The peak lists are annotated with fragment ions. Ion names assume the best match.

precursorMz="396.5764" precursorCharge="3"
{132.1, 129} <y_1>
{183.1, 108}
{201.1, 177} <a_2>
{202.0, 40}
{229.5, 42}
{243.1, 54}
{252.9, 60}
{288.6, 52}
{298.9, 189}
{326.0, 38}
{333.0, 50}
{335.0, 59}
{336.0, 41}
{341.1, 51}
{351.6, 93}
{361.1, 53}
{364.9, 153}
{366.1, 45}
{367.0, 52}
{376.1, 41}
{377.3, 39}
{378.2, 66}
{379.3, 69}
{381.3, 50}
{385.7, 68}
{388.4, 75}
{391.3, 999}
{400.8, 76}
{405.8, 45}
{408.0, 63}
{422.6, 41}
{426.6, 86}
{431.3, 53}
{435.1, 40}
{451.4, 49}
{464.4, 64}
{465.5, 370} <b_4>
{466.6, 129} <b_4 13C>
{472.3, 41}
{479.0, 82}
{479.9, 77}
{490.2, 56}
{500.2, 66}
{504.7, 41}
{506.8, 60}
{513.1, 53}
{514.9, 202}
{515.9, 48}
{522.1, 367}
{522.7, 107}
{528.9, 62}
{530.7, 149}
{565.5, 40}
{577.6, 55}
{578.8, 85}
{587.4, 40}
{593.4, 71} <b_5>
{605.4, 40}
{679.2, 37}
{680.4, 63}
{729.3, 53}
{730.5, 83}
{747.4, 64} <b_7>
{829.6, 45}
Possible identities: {"DIVHKPGPIVL": "firm, 99%"}
Formula: C56H94N14O14
Calculated monoisotopic mass: 1186.7074 Da
Mass error: -0.0 ppm
Share of listed intensity explained: 16%
Bonds covered: 4 of 10
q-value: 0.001
Protein: Segment polarity protein dishevelled homolog DVL-2 (DVL2, O14641)
Protein positions: 339-349
Measured neutral mass: 1186.707 Da
Cleavage: one end was not made by the enzyme
Stretches of unproven order: D1-H4, P6-G7, P8-V10

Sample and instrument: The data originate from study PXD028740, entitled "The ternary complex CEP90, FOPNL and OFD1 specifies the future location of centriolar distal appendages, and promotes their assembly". Sample source (organism): Homo sapiens. Sample conditions: strain: HEK293 Flp-In T-REx; material: centrosome-nucleus complexes; extract: streptavidin pull-down (BioID). Protein cleavage by trypsin. Acquisition details: instrument Orbitrap Fusion, fragmentation CID. Fragment tolerance: 0.5 m/z.